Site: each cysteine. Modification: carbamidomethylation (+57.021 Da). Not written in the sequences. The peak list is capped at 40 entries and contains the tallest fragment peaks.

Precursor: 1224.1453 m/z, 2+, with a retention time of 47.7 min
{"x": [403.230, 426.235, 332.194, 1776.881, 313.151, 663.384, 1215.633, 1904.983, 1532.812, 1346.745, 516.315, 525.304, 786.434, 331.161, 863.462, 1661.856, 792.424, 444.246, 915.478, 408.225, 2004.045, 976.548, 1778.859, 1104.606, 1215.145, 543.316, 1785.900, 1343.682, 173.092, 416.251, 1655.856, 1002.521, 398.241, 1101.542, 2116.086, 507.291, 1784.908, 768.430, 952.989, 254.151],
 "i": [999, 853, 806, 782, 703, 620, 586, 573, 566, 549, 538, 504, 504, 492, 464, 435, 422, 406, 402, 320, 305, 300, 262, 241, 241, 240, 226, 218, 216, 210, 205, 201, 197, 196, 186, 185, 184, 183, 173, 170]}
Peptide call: TAGTIVKDEGEGGKQLAEFLAGQK, very strong
Calculated monoisotopic mass: 2446.2704 Da; Precursor mass error: +2.3 ppm; Share of listed intensity explained: 93%; Bonds covered: 16 of 23; Residues the ladder does not order: T1-A2, G3-T4, G10-E11, G12-K14, G22-K24
Peaks accounted for: 332.194: y3+ | 403.230: y4+ | 516.315: y5+ | 663.384: y6+ | 792.424: y7+ | 863.462: y8+ | 976.548: y9+ | 1104.606: y10+ | 1346.745: y13+ | 1532.812: y15+ | 1661.856: y16+ | 1776.881: y17+ | 1904.983: y18+ | 952.989: y18++ | 2004.045: y19+ | 1002.521: y19++ | 173.092: b2+ | 331.161: b4+ | 444.246: b5+ | 543.316: b6+ | 786.434: b8+ | 915.478: b9+ | 1101.542: b11+ | 1343.682: b14+ | 1655.856: b17+ | 1784.908: b18+ | 2116.086: b21+ | 313.151: b4-H2O+ | 426.235: b5-H2O+ | 525.304: b6-H2O+ | 768.430: b8-H2O+ | 416.251: a5+ | 1215.145: precursor-H2O++ | 1215.633: precursor-NH3++ | 1785.900: b18+ 13C

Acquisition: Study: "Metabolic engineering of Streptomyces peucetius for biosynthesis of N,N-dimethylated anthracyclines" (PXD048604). The sample is from Streptomyces peucetius subsp. caesius. Digestion: trypsin. Instrument: Q Exactive HF; fragmentation: HCD.